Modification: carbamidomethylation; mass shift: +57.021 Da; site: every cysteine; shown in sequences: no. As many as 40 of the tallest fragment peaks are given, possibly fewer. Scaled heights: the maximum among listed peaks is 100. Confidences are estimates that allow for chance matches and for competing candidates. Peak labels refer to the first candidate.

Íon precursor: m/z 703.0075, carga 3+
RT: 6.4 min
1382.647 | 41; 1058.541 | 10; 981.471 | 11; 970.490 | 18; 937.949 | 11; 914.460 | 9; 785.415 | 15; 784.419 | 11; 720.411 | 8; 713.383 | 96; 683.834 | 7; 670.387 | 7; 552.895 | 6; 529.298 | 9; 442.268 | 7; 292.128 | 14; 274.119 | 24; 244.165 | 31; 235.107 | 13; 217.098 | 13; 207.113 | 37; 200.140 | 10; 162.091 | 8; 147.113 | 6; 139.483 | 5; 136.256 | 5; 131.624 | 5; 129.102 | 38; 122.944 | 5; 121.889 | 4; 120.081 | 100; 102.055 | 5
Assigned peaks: {"y1 +K": 147.113, "y2 +P": 244.165, "y4 +PT": 442.268, "y5 +S": 529.298, "y7 +PS": 713.383, "y8 +A": 784.419, "y10 +GE": 970.490, "y14": 1382.647, "b2 +FS": 235.107, "b3 +G": 292.128, "y1-18": 129.102, "b2-18": 217.098, "b3-18": 274.119, "a2": 207.113, "int(AK)": 200.140, "immonium E": 102.055, "immonium F": 120.081}
Assignment: FSGFSAKPNNSGEAPSSPTPK
Confidence: 0.99
Cleavages seen: 10 of 20; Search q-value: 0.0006; Observed mass: 2106.001 Da

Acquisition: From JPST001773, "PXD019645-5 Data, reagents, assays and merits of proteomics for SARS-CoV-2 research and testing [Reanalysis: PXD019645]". Proteolysis: trypsin. The spectra were recorded on Orbitrap Fusion Lumos.